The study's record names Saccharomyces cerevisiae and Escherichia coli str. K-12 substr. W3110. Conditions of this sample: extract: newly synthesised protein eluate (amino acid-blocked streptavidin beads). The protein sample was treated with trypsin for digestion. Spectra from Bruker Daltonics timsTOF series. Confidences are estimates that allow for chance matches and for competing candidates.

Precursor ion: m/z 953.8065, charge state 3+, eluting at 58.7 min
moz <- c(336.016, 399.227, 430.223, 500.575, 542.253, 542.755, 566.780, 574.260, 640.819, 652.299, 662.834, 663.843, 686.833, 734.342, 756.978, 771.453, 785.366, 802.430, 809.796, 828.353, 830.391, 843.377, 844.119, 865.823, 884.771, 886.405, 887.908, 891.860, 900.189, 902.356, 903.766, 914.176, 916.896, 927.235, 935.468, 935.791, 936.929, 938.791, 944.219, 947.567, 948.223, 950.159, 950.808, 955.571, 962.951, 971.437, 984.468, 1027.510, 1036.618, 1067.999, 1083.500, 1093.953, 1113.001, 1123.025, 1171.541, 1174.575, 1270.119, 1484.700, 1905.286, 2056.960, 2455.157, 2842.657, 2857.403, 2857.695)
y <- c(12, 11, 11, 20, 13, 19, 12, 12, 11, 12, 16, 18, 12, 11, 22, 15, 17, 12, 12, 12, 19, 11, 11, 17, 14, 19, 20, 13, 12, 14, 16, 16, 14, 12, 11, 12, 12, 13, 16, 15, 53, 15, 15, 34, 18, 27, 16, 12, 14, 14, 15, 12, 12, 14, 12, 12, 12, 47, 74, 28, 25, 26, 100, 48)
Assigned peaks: b8 at 828.353, b11 +AAL at 1083.500, b11 2+ at 542.253, b13 2+ +LQ at 662.834, b14 +C(cam) at 1484.700, b17 2+ +TAD at 886.405, b18 2+ +T at 936.929, b20 +LA at 2056.960, b23 2+ +DAV at 1171.541, b24 +L at 2455.157, b14-NH3 2+ at 734.342, b19-H2O 2+ at 984.468, b22-H2O 2+ at 1113.001
Leading candidate: AAGHYQAEAALLQC(cam)TADTLADAVLITTA (0.85); another sequence or form (0.15)
Elemental formula: C123H199N33O43S
Precursor mass error: -5.0 ppm
Share of listed intensity explained: 19%
Backbone bonds with an ion: 9 of 27
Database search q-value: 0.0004
Source protein: Beta-galactosidase (lacZ, P00722)
Location: 813-840
Taxon: Escherichia coli
Observed mass: 2858.398 Da
Order not shown by the fragments: A1-E8, A9-L11, L12-Q13, T15-D17, L19-A20, D21-V23, I25-A28